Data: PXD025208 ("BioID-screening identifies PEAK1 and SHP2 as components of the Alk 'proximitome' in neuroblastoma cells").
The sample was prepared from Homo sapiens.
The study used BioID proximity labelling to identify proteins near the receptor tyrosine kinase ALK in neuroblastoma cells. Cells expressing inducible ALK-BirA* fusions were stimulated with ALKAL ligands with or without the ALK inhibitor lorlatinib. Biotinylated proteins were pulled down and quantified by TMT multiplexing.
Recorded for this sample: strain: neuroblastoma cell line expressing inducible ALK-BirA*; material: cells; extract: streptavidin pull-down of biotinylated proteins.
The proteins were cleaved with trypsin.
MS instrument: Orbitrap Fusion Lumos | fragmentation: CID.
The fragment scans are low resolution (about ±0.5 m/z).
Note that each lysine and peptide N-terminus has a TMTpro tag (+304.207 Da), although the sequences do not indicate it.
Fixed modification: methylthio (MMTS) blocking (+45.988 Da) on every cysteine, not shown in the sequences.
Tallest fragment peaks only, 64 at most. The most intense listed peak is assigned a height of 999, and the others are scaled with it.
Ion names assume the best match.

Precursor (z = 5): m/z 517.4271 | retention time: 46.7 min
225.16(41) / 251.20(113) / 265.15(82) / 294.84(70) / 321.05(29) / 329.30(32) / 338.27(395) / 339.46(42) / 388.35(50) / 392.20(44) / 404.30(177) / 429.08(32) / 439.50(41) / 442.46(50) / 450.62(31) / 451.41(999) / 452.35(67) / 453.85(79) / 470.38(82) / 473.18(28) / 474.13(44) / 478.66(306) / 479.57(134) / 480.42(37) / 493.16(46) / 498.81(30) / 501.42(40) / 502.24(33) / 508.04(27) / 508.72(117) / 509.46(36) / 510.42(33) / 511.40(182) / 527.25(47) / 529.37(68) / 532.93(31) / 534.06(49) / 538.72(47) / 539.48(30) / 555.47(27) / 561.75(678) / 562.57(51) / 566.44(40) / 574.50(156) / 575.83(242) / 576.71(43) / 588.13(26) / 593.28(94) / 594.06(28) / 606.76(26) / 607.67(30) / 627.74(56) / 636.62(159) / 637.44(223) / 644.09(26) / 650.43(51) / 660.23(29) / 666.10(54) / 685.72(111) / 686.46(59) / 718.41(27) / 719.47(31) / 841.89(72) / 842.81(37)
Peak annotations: 451.41 -> y1, 338.27 -> y3++, 508.72 -> y6++, 574.50 -> y7++, 478.66 -> y9+++, 593.28 -> y12+++, 685.72 -> y14+++, 392.20 -> b1, 529.37 -> b2, 265.15 -> b2++, 404.30 -> b4++, 575.83 -> b7++, 561.75 -> b11+++, 511.40 -> b6++ or b2-H2O, 452.35 -> y1 M+1
Top hit: SHCEVDECHMDPESHK
Posterior probability: 99%
Other possibilities: nothing close
Modified residues: only the fixed ones
Bond coverage: 9 of 15
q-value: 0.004
From protein: ALK tyrosine kinase receptor (ALK, Q9UM73)
Species: Homo sapiens
Neutral mass: 2582.099 Da
Termini: one end was not made by the enzyme